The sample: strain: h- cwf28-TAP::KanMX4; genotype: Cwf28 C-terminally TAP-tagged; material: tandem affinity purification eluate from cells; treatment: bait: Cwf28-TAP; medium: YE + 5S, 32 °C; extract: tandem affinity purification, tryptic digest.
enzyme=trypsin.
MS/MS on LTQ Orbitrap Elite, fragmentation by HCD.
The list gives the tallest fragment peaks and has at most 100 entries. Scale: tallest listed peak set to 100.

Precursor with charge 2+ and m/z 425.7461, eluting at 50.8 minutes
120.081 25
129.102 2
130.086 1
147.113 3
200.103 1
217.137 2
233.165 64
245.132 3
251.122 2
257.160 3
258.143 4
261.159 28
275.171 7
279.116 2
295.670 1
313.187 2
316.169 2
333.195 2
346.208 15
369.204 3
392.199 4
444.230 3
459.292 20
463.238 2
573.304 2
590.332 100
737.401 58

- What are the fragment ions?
  imm(F) (120.081) | y1-H2O (129.102) | y1-NH3 (130.086) | y1 (147.113) | internal-AQ (200.103) | internal-ML-CO (217.137) | a2 (233.165) | internal-ML (245.132) | internal-FM-CO (251.122) | y2-H2O (257.160) | y2-NH3 (258.143) | b2 (261.159) | y2 (275.171) | internal-FM (279.116) | y5(2+) (295.670) | internal-LAQ (313.187) | internal-MLA (316.169) | y3 (346.208) | y6(2+) (369.204) | b3 (392.199) | internal-MLAQ (444.230) | y4 (459.292) | internal-FMLA (463.238) | y5-NH3 (573.304) | y5 (590.332) | y6 (737.401)

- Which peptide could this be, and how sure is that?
  #1 LFMLAQK | 99%

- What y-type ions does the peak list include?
  y1, y2, y3, y4, y5 and y6.

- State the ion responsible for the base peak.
  What appears at m/z 590.332 is y5, namely the last 5 residues (MLAQK), charge 1+.